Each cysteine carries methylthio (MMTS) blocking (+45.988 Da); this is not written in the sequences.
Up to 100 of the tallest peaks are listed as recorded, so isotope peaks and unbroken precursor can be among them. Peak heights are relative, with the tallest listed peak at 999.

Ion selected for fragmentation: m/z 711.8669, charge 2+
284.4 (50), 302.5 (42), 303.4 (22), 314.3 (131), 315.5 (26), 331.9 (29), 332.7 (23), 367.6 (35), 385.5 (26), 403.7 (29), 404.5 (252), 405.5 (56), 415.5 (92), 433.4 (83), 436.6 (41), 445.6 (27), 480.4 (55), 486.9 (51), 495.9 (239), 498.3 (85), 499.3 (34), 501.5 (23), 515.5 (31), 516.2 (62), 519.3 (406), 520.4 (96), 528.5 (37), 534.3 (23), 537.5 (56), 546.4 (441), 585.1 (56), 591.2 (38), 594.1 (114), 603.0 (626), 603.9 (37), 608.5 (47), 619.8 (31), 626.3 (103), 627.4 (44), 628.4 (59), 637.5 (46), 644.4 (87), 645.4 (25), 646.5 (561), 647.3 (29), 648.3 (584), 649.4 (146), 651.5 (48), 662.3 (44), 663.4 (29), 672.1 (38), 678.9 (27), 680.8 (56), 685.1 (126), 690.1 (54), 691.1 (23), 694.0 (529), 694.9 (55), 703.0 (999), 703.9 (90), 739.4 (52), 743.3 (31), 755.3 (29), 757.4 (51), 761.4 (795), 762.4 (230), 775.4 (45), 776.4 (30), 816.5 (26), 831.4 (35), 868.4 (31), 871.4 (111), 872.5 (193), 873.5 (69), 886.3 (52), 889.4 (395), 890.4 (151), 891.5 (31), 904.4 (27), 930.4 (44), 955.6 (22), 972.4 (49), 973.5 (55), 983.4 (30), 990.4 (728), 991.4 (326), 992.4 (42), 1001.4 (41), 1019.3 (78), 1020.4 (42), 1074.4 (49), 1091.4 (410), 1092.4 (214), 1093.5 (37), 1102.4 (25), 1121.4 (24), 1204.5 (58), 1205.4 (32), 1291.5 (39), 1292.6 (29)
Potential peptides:
1) MSLTTQLEDTKR, 99%
Modified residues: none | Molecular formula: C58H103N17O22S | Theoretical neutral mass: 1421.7184 Da | Explained intensity: 73% | Protein: Myosin heavy chain, muscle (BEMITA_LOCUS1370, A0A9P0A0Z4) | Position in protein: 1308-1319 | Measured neutral mass: 1421.719 Da | Residues the ladder does not order: T10-R12
Ions assigned: 404.5 [y3]; 519.3 [y4]; 648.3 [y5]; 761.4 [y6]; 889.4 [y7]; 990.4 [y8]; 495.9 [y8²⁺]; 1091.4 [y9]; 546.4 [y9²⁺]; 603.0 [y10²⁺]; 646.5 [y11²⁺]; 433.4 [b4]; 534.3 [b5]; 662.3 [b6]; 775.4 [b7]; 904.4 [b8]; 743.3 [y6-H2O]; 871.4 [y7-H2O]; 872.5 [y7-NH3]; 972.4 [y8-H2O]; 973.5 [y8-NH3]; 594.1 [y10-H2O²⁺]; 314.3 [b3-H2O]; 516.2 [b5-H2O]; 644.4 [b6-H2O]; 757.4 [b7-H2O]; 703.0 [prec-H2O²⁺]; 405.5 [y3 13C]; 520.4 [y4 13C]; 649.4 [y5 13C]; 762.4 [y6 13C]; 873.5 [y7-NH3 13C]; 890.4 [y7 13C]; 991.4 [y8 13C]; 1092.4 [y9 13C]

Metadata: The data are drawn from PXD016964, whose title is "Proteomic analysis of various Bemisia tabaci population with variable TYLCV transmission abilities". Origin (species): Bemisia tabaci. Protease: trypsin. Recorded on LTQ Orbitrap Velos. Low-resolution MS/MS; allow 0.5 m/z on fragment masses.